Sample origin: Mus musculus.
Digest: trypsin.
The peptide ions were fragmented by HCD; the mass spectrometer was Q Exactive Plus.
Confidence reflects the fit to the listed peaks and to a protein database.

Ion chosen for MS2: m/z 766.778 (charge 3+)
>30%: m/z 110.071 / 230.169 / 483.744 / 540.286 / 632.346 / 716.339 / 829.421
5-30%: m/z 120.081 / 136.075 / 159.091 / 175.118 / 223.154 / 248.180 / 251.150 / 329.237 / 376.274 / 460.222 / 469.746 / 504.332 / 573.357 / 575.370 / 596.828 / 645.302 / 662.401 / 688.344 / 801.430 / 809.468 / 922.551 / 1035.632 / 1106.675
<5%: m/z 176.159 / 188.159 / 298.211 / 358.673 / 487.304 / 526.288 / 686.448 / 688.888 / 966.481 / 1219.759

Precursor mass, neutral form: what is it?
2297.312 Da, from (m/z − 1.00728) × 3.

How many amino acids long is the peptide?
Number of residues: 17.

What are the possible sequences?
[+229.1629]-DDANALHLLALLFSAQK[+229.1629]
Confidence: firm

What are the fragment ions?
y1 (376.274); y2 (504.332); y3 (575.370); y4 (662.401); y5 (809.468); y6 (922.551); y7 (1035.632); y8 (1106.675); y9 (1219.759); b2 (460.222); b4 (645.302); b5 (716.339); b6 (829.421); b7 (966.481); b7^2+ (483.744); b8^2+ (540.286); b9^2+ (596.828); b10^2+ (632.346); b11^2+ (688.888); y2-NH3 (487.304); a5 (688.344); a6 (801.430); internal LH-CO (223.154); internal LH (251.150); internal LLA (298.211); Imm-H (110.071); Imm-F (120.081); cleaved tag (230.169)

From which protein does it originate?
Tetratricopeptide repeat protein 7A (Ttc7a, Q8BGB2), residues 565 to 581; it is shared, with other genes numbering 1.